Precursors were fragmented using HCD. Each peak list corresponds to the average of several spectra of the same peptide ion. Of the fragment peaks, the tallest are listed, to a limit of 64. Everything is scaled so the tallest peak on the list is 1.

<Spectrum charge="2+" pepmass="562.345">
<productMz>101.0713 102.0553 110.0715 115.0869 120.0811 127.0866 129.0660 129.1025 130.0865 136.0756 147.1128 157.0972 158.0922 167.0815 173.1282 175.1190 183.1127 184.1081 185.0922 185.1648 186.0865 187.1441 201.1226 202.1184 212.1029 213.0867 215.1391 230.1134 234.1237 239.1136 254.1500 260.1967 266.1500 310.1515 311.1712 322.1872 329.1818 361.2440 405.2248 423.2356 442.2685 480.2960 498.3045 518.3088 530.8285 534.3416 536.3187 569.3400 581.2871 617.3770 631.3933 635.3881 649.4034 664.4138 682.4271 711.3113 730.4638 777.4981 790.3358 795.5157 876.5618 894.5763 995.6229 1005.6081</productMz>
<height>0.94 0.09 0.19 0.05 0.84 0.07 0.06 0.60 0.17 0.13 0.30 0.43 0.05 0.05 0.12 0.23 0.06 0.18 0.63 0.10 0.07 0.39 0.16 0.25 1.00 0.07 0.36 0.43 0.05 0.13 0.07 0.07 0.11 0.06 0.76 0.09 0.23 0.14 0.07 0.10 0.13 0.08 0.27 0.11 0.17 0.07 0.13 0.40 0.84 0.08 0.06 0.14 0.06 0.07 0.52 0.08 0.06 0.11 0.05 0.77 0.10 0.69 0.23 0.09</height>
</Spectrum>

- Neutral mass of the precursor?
  Subtract 1.00728 from the m/z and multiply the result by 2: 1122.675 Da.

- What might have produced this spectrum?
  1. [Carbamidomethyl]-ATVILAHTIK (99%)

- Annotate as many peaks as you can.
  212.1029 = b2-H2O, 101.0713 = a1, 795.5157 = y7, 311.1712 = b3-H2O, 894.5763 = y8, 129.1025 = y1-H2O, 682.4271 = y6, 230.1134 = b2, 569.3400 = y5, 187.1441 = internal-TI-CO, 215.1391 = internal-TI, 147.1128 = y1, 498.3045 = y4, 202.1184 = a2, 329.1818 = b3, 995.6229 = y9, 110.0715 = immonium H, 130.0865 = y1-NH3, 201.1226 = internal-TV, 361.2440 = y3, 442.2685 = b4, 239.1136 = internal-HT, 173.1282 = internal-TV-CO, 777.4981 = y7-H2O, 876.5618 = y8-H2O, 423.2356 = internal-LAHT, 322.1872 = internal-LAH, 480.2960 = y4-H2O, 260.1967 = y2, 664.4138 = y6-H2O, 183.1127 = internal-TV-H2O, 310.1515 = internal-AHT, 129.0660 = b1

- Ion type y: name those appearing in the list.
  y1, y2, y3, y4, y5, y6, y7, y8 and y9.

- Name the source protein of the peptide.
  Pyruvate dehydrogenase E1 component (aceE, P0AFG8), residues 384 to 393.

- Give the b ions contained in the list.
  b1, b2, b3 and b4.

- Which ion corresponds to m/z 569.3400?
  m/z 569.3400: y5, the last 5 residues (AHTIK), charge 1+.